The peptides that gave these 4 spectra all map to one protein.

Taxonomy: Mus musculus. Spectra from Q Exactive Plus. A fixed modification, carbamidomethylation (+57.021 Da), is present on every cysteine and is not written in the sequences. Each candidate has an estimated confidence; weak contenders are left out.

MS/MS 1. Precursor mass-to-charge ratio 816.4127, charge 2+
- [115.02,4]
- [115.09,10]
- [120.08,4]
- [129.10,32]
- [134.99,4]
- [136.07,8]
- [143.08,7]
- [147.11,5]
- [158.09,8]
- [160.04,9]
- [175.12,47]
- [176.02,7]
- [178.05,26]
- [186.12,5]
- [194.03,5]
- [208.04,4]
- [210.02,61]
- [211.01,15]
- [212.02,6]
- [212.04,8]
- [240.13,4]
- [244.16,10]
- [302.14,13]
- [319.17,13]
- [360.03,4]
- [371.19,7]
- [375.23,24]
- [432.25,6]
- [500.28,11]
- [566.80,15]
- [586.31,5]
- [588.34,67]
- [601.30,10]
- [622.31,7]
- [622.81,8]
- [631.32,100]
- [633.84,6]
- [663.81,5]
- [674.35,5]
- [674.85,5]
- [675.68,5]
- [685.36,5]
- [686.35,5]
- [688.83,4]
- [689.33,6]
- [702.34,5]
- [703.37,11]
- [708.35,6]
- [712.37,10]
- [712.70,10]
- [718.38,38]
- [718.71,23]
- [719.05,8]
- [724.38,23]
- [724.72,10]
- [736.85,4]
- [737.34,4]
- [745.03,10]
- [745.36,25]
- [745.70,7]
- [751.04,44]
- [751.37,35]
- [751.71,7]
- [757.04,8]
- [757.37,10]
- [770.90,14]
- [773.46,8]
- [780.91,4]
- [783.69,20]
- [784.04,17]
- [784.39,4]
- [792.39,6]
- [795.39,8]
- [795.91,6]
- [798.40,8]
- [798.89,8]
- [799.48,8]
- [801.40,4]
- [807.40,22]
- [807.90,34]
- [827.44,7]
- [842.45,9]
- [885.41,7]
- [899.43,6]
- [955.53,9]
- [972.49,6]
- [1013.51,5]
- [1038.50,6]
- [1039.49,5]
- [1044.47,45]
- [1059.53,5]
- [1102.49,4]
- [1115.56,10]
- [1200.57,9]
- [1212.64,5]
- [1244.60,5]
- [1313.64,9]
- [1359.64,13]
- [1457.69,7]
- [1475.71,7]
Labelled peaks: 115.09 a2, 143.08 b2, 158.09 y1-NH3, 175.12 y1, 302.14 y3-NH3, 319.17 y3, 371.19 b4, 432.25 y4, 566.80 y10^2, 588.34 y6, 622.31 y11-H2O^2, 622.81 y11-NH3^2, 631.32 y11^2, 685.36 y7-H2O, 686.35 y7-NH3, 688.83 y12^2, 689.33 y12^2 13C, 703.37 y7, 736.85 y13-NH3^2, 745.36 y13^2, 807.40 precursor-H2O^2, 807.90 precursor-NH3^2, 842.45 y8-NH3, 955.53 y9-NH3, 1044.47 b9, 1115.56 y10-NH3, 1200.57 b11, 1244.60 y11-NH3, 1313.64 b12, 1359.64 y12-NH3, 1457.69 b14
Best hit: AALDECLRDGVIGSR
Posterior probability: 99%
Runners-up: none in contention

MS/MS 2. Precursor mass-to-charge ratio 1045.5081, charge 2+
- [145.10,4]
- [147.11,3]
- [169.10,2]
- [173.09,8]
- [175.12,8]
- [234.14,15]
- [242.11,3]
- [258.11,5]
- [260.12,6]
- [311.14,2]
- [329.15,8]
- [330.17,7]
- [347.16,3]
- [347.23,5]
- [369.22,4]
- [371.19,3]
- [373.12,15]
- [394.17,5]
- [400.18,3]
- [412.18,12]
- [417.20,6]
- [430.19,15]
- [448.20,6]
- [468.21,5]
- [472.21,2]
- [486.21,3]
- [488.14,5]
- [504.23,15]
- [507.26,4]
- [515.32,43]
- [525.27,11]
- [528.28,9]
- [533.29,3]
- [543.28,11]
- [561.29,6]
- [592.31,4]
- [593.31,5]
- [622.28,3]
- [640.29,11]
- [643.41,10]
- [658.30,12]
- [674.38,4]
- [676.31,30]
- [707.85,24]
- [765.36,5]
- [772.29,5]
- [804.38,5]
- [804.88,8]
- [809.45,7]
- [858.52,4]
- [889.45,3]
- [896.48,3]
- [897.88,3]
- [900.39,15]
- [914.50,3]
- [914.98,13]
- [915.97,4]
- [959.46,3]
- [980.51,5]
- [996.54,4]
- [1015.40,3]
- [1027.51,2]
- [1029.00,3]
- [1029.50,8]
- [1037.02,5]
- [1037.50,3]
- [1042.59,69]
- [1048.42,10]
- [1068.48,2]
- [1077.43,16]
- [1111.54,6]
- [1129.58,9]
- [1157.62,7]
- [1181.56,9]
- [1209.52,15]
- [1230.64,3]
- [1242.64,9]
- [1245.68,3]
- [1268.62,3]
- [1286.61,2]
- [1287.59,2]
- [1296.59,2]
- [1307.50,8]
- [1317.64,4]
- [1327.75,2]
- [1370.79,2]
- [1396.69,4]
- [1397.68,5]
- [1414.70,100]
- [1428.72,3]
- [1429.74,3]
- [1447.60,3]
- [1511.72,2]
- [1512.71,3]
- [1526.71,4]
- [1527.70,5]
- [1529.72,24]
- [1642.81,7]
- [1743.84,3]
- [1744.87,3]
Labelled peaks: 145.10 a2, 147.11 y1, 169.10 PA internal, 173.09 b2, 234.14 y2, 242.11 b3-H2O, 260.12 b3, 329.15 b4-H2O, 330.17 TLD internal, 347.16 b4, 347.23 y3, 369.22 PAIS internal, 373.12 DPC internal, 400.18 PSSQ internal, 417.20 STLD internal, 430.19 b5-H2O, 448.20 b5, 488.14 DPCD internal, 515.32 y5, 528.28 PSSQK internal, 533.29 a6, 543.28 b6-H2O, 561.29 b6, 643.41 y6, 658.30 b7-H2O, 676.31 b7, 707.85 y13^2, 765.36 y14^2, 959.46 y18^2, 1042.59 y10, 1048.42 b10, 1157.62 y11, 1317.64 y12, 1396.69 y13-H2O, 1397.68 y13-NH3, 1414.70 y13, 1447.60 b14, 1511.72 y14-H2O, 1512.71 y14-NH3, 1529.72 y14, 1642.81 y15
Best hit: TASSTLDPCDPSSQKPAISK
Posterior probability: 99%
Runners-up: none in contention

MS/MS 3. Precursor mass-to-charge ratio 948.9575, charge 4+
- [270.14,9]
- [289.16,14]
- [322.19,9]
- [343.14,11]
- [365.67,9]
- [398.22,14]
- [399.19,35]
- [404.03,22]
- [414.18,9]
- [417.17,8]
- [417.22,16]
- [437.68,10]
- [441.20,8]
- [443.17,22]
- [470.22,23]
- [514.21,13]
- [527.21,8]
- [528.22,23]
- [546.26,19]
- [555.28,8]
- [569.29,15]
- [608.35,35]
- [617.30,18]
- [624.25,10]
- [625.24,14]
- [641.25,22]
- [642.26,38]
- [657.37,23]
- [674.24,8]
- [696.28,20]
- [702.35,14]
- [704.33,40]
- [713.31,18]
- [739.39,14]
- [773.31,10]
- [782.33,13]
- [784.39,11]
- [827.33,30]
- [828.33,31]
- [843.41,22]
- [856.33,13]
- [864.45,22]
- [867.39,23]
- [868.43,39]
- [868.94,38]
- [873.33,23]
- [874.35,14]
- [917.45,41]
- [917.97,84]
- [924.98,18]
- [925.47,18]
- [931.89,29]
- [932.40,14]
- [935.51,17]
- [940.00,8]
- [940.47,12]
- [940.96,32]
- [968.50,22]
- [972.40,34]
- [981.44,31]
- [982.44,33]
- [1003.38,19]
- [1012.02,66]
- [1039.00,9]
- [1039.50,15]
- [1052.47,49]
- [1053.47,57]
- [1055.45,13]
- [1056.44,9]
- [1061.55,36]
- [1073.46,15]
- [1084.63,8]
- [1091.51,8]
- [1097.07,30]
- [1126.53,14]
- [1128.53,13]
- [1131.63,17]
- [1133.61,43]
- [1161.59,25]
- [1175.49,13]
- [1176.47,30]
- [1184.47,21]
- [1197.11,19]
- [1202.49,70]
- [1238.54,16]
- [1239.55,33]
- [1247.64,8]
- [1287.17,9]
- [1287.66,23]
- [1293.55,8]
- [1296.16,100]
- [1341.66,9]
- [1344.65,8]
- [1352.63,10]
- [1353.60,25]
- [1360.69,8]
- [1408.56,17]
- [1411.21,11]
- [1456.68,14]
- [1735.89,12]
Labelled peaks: 270.14 PTA internal, 398.22 y3, 399.19 EPTA internal, 443.17 PCGQ internal, 470.22 PTAEA internal, 514.21 b5, 569.29 PTAEAV internal, 608.35 y5, 624.25 b6-H2O, 625.24 b6-NH3, 642.26 b6, 674.24 PCGQAC internal, 696.28 b7-NH3, 713.31 b7, 739.39 y6, 864.45 y25^3, 868.43 y16^2, 868.94 y16^2 13C, 873.33 b8, 924.98 y17^2, 925.47 y17^2 13C, 935.51 y8, 968.50 y18^2, 972.40 b9, 1012.02 y19^2, 1055.45 b10-H2O, 1056.44 b10-NH3, 1061.55 y20^2, 1073.46 b10, 1097.07 y21^2, 1133.61 y10, 1161.59 y22^2, 1184.47 b11-H2O, 1197.11 y23^2, 1202.49 b11, 1247.64 y24^2, 1287.17 y25-H2O^2, 1287.66 y25-NH3^2, 1296.16 y25^2, 1360.69 y26^2, 1411.21 y27^2, 1735.89 y16
Best hit: QAPCGQACVTEPTAEAVSSIGENSSKPTPVMPIHNK
Posterior probability: 99%
Runners-up: none in contention

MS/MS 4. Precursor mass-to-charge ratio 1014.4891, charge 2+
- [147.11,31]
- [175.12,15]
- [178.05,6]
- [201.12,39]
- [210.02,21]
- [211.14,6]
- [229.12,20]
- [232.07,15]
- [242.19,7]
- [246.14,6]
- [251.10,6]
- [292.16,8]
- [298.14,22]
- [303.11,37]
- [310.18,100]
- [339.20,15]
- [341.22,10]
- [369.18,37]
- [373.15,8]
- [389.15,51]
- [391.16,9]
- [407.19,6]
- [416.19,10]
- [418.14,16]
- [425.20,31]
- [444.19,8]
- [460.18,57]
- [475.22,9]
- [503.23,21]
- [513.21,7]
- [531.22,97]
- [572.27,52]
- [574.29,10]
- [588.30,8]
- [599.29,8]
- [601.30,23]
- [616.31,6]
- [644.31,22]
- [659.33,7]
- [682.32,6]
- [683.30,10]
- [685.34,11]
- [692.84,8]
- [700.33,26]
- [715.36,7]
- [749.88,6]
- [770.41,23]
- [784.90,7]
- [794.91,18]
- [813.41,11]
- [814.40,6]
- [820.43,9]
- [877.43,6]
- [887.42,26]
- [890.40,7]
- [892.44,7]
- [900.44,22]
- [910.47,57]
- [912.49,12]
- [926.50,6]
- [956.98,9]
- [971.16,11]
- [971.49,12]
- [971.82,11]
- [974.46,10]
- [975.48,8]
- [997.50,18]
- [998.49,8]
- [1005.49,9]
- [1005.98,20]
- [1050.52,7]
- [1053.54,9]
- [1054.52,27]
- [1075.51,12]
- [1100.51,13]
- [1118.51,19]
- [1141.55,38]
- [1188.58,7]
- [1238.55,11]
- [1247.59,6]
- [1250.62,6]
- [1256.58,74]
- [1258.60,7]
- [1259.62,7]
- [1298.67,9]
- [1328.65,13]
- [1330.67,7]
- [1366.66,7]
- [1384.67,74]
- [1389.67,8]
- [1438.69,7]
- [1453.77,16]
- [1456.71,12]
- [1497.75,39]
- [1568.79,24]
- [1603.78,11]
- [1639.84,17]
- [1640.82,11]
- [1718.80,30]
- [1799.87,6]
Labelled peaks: 147.11 y1, 201.12 a2, 211.14 PL internal, 229.12 b2, 232.07 CA internal, 242.19 LK internal, 292.16 y2-H2O, 303.11 CAA internal, 310.18 y2, 339.20 PLQ internal, 389.15 b3, 391.16 QFD internal, 407.19 y3-H2O, 416.19 ICAA internal, 425.20 y3, 460.18 b4, 503.23 a5, 513.21 b5-H2O, 531.22 b5, 572.27 y4, 599.29 b12-H2O^2, 601.30 PLQFD internal, 616.31 a6, 644.31 b6, 682.32 y5-H2O, 683.30 y5-NH3, 692.84 y12^2, 700.33 y5, 784.90 y14^2, 813.41 y6, 820.43 y15^2, 887.42 b8, 900.44 y16^2, 910.47 y7, 956.98 y17^2, 974.46 b9, 975.48 b9 13C, 997.50 y8, 998.49 y8 13C, 1005.49 precursor-H2O^2, 1005.98 precursor-NH3^2, 1054.52 y9, 1100.51 b11-H2O, 1118.51 b11, 1141.55 y10, 1238.55 y11-H2O, 1256.58 y11, 1328.65 b13, 1366.66 y12-H2O, 1384.67 y12, 1438.69 b14-H2O, 1456.71 b14, 1497.75 y13, 1568.79 y14, 1603.78 b15, 1639.84 y15, 1640.82 y15 13C, 1718.80 b16, 1799.87 y16
Best hit: DICAALKDSGSPLQFDYK
Posterior probability: 99%
Runners-up: none in contention

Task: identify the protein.
Ribosomal RNA processing protein 1 homolog B (Rrp1b, Q91YK2).

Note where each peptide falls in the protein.
AALDECLRDGVIGSR (260-274), DICAALKDSGSPLQFDYK (277-294), QAPCGQACVTEPTAEAVSSIGENSSKPTPVMPIHNK (415-450), TASSTLDPCDPSSQKPAISK (549-568).

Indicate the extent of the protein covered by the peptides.
Coverage = 89/724 residues = 12%.